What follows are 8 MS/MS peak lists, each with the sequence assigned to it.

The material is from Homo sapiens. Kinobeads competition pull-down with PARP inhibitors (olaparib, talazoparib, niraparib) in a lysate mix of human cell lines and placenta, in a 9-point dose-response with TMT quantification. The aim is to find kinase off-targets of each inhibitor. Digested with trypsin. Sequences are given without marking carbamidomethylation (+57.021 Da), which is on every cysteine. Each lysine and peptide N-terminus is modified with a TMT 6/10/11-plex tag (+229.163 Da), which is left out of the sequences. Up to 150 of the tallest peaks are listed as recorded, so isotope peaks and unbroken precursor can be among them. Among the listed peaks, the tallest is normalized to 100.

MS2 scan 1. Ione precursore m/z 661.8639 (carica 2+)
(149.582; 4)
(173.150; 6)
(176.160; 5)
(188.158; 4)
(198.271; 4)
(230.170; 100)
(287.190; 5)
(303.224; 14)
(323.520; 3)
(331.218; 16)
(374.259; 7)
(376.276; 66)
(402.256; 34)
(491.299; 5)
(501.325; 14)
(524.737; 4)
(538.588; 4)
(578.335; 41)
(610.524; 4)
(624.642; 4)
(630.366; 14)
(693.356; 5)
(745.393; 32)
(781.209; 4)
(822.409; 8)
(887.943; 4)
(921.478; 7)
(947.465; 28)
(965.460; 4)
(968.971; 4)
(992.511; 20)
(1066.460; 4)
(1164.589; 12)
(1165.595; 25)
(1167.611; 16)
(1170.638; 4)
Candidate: TAVEDSDK, probability 99%
Assigned peaks:
- y(1), 376.28
- y(2), 491.30
- y(3), 578.34
- y(4), 693.36
- y(5), 822.41
- y(6), 921.48
- y(7), 992.51
- b(1), 331.22
- b(2), 402.26
- b(3), 501.33
- b(4), 630.37
- b(5), 745.39
- a(1), 303.22
- a(2), 374.26
- intact tag, 230.17

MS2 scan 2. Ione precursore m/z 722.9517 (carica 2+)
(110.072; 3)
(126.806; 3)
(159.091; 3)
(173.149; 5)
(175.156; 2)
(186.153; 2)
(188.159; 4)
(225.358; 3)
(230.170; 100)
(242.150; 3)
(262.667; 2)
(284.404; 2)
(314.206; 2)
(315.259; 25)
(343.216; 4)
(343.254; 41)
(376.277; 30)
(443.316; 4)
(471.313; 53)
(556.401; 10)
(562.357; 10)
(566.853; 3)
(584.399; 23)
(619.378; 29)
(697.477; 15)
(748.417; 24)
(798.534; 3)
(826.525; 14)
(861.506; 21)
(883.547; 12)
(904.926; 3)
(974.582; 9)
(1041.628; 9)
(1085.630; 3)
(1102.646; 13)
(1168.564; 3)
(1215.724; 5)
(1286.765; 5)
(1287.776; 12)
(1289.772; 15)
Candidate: IQILEGWK, probability 99%
Assigned peaks:
- y(1), 376.28
- y(2), 562.36
- y(3), 619.38
- y(4), 748.42
- y(5), 861.51
- y(6), 974.58
- y(7), 1102.65
- b(1), 343.25
- b(2), 471.31
- b(3), 584.40
- b(4), 697.48
- b(5), 826.53
- b(6), 883.55
- y(7)-17, 1085.63
- a(1), 315.26
- a(2), 443.32
- a(3), 556.40
- a(5), 798.53
- QI internal, 242.15
- Imm-W, 159.09
- intact tag, 230.17

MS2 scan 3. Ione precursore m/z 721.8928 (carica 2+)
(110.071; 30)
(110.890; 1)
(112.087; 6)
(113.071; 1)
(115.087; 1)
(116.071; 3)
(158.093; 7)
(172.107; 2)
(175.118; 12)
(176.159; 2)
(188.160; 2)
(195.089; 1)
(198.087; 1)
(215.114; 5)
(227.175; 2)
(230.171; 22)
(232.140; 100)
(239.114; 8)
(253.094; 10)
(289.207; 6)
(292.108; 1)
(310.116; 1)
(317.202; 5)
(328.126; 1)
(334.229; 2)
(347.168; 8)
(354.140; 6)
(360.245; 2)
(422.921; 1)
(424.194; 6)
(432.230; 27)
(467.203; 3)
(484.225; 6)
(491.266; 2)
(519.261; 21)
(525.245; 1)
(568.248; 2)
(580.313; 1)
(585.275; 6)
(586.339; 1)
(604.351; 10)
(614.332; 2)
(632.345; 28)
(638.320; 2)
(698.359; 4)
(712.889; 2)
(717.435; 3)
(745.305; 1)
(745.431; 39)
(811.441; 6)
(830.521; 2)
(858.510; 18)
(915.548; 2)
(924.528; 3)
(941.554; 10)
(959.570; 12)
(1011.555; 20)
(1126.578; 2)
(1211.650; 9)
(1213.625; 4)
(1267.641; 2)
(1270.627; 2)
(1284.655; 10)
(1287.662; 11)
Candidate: SDSILLTHDGR, probability 99%
Assigned peaks:
- y(1), 175.12
- y(2), 232.14
- y(3), 347.17
- y(4), 484.23
- y(5), 585.28
- y(6), 698.36
- y(7), 811.44
- y(8), 924.53
- y(9), 1011.56
- y(10), 1126.58
- b(1), 317.20
- b(2), 432.23
- b(3), 519.26
- b(4), 632.35
- b(5), 745.43
- b(6), 858.51
- b(7), 959.57
- b(9), 1211.65
- y(1)-17, 158.09
- y(2)-17, 215.11
- y(4)-17, 467.20
- y(5)-17, 568.25
- b(4)-18, 614.33
- b(7)-18, 941.55
- a(1), 289.21
- a(3), 491.27
- a(4), 604.35
- a(5), 717.44
- a(6), 830.52
- precursor-18(2+), 712.89
- IL internal, 227.18
- TH internal, 239.11
- HD internal, 253.09
- HDG internal, 310.12
- THD internal, 354.14
- Imm-H, 110.07
- Imm-R-17, 112.09
- intact tag, 230.17

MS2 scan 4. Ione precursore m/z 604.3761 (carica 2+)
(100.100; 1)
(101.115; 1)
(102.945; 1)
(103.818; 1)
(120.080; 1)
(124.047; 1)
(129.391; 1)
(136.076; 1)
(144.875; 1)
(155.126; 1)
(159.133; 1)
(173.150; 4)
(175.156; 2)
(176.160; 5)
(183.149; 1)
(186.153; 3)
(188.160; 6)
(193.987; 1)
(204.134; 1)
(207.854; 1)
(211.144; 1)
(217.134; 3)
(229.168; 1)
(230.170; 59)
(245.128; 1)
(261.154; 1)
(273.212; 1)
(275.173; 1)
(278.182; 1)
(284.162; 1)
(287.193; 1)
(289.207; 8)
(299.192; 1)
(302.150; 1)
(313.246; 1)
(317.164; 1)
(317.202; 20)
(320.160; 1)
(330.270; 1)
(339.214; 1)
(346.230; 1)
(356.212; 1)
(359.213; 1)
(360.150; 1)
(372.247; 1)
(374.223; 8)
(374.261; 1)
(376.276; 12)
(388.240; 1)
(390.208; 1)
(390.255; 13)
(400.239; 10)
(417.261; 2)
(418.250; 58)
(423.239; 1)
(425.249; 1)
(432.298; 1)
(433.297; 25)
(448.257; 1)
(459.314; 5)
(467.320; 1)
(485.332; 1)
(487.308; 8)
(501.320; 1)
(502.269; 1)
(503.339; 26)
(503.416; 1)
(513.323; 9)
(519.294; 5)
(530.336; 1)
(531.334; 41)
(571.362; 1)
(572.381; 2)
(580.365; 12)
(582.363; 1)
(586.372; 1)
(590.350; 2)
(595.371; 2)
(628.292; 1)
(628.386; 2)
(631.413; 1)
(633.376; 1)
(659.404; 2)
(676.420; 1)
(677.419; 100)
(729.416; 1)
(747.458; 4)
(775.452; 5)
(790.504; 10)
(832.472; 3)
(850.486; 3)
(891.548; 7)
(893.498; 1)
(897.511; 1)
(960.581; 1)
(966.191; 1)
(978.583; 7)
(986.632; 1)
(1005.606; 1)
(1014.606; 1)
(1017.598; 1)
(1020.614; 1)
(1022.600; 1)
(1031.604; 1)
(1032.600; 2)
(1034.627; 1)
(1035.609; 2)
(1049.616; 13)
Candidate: STLPFGK, probability 99%
Assigned peaks:
- y(1), 376.28
- y(2), 433.30
- y(3), 580.37
- y(4), 677.42
- y(4)(2+), 339.21
- y(5), 790.50
- y(6), 891.55
- b(1), 317.20
- b(2), 418.25
- b(3), 531.33
- b(4), 628.39
- b(5), 775.45
- b(6), 832.47
- y(4)-18, 659.40
- b(2)-18, 400.24
- b(3)-18, 513.32
- a(1), 289.21
- a(2), 390.26
- a(3), 503.34
- a(5), 747.46
- precursor-18(2+), 595.37
- LP-28 internal, 183.15
- LP internal, 211.14
- PF-28 internal, 217.13
- PF internal, 245.13
- PFG internal, 302.15
- Imm-F, 120.08
- intact tag, 230.17

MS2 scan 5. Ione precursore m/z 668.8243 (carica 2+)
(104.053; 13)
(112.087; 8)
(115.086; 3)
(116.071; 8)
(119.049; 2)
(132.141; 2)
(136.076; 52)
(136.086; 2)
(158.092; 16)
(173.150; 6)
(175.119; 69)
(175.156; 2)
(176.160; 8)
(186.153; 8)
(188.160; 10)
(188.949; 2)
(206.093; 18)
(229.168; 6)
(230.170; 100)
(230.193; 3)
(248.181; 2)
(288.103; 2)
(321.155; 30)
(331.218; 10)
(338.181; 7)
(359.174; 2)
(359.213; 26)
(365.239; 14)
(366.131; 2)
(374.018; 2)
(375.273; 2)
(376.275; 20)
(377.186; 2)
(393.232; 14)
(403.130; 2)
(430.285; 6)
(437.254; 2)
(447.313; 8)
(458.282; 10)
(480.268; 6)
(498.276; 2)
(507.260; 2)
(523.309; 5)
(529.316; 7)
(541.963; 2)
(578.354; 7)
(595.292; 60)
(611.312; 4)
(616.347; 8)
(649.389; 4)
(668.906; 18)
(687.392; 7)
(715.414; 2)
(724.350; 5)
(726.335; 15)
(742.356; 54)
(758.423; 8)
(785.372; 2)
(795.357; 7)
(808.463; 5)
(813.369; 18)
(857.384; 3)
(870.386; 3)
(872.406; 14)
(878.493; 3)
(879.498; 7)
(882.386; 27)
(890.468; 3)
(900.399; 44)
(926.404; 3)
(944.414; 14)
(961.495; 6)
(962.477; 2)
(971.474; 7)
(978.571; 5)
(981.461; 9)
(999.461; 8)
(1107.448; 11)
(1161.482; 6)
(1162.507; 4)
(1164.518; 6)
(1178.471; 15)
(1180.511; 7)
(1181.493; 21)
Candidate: YSDMSSVYR, probability 99%
Assigned peaks:
- y(1), 175.12
- y(2), 338.18
- y(3), 437.25
- y(5), 611.31
- y(6), 742.36
- y(7), 857.38
- y(8), 944.41
- b(1), 393.23
- b(2), 480.27
- b(3), 595.29
- b(4), 726.34
- b(5), 813.37
- b(6), 900.40
- b(7), 999.46
- y(1)-17, 158.09
- y(2)-17, 321.16
- y(4)-17, 507.26
- y(6)-18, 724.35
- y(8)-18, 926.40
- b(5)-18, 795.36
- b(6)-18, 882.39
- b(7)-18, 981.46
- a(1), 365.24
- a(5), 785.37
- a(6), 872.41
- a(7), 971.47
- Imm-M, 104.05
- Imm-R-17, 112.09
- Imm-Y, 136.08
- intact tag, 230.17

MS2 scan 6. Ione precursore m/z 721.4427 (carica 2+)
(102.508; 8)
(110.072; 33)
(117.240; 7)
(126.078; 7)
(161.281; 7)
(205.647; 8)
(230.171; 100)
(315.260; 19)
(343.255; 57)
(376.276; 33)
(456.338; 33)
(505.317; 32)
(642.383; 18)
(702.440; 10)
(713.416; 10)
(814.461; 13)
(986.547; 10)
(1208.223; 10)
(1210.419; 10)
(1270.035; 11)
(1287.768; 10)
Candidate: LIATTAHEK, probability 99%
Assigned peaks:
- y(1), 376.28
- y(2), 505.32
- y(3), 642.38
- y(4), 713.42
- y(5), 814.46
- y(7), 986.55
- b(1), 343.26
- b(2), 456.34
- a(1), 315.26
- Imm-H, 110.07
- intact tag, 230.17

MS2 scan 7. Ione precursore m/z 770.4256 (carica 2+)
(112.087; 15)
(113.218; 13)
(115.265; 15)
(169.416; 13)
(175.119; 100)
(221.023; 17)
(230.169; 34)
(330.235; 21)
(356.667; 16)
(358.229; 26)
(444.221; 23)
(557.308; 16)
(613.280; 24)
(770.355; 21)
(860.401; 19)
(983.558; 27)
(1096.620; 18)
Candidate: QQQQQLLPGDR, probability 90%
Assigned peaks:
- y(1), 175.12
- y(4), 444.22
- y(5), 557.31
- b(1), 358.23
- b(6), 983.56
- b(7), 1096.62
- a(1), 330.24
- Imm-R-17, 112.09
- intact tag, 230.17

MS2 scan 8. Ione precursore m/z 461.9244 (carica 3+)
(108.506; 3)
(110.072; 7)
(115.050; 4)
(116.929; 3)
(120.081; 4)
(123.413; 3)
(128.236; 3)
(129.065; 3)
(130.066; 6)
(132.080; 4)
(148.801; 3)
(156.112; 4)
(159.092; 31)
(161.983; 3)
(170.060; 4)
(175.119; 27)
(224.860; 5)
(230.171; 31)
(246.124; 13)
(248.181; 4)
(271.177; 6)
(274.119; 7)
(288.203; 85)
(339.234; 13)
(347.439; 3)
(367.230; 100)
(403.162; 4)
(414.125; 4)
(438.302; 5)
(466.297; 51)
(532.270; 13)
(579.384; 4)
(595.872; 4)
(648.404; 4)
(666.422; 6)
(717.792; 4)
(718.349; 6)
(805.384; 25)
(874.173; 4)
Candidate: HVISWEDLR, probability 99%
Assigned peaks:
- y(1), 175.12
- y(2), 288.20
- y(4), 532.27
- y(5), 718.35
- y(6), 805.38
- b(1), 367.23
- b(2), 466.30
- b(3), 579.38
- y(2)-17, 271.18
- b(4)-18, 648.40
- a(1), 339.23
- a(2), 438.30
- SW-28 internal, 246.12
- SW internal, 274.12
- SWE internal, 403.16
- Imm-H, 110.07
- Imm-W, 159.09
- intact tag, 230.17